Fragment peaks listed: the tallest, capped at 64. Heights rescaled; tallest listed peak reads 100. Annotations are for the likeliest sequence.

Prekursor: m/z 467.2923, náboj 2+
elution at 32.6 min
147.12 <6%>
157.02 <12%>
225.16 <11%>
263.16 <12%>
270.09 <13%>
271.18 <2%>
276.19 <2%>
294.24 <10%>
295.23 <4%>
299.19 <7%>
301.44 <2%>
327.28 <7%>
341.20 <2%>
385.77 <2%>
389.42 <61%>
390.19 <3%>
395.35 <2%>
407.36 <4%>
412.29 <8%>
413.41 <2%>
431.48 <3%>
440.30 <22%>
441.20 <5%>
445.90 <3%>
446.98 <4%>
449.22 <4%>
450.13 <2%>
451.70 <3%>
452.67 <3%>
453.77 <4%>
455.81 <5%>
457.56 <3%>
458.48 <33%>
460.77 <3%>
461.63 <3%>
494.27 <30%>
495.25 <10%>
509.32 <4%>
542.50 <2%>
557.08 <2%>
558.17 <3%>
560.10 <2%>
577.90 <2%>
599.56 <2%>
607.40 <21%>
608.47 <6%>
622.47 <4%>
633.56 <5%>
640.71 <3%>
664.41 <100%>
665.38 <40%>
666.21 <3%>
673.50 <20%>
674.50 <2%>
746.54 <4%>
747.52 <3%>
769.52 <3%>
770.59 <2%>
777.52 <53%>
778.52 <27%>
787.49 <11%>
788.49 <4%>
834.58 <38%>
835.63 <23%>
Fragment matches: 147.12: y1; 294.24: y2; 407.36: y3; 494.27: y4; 607.40: y5; 664.41: y6; 777.52: y7; 389.42: y7++; 834.58: y8; 157.02: b2; 270.09: b3; 327.28: b4; 440.30: b5; 787.49: b8; 276.19: y2-H2O; 509.32: b6-H2O; 622.47: b7-H2O; 769.52: b8-H2O; 299.19: a4; 412.29: a5; 458.48: parent-H2O++; 441.20: b5 isotope; 495.25: y4 isotope; 608.47: y5 isotope; 665.38: y6 isotope; 778.52: y7 isotope; 788.49: b8 isotope; 835.63: y8 isotope
Candidate sequences:
#1 VGLGLSLFK (confident)
Precursor error: +0.6 ppm | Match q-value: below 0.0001 | Observed mass: 932.570 Da

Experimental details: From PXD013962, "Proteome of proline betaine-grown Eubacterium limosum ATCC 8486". Sample from Eubacterium limosum. Protease: trypsin. Data acquired on Orbitrap Fusion. Fragment m/z values are accurate only to about 0.5.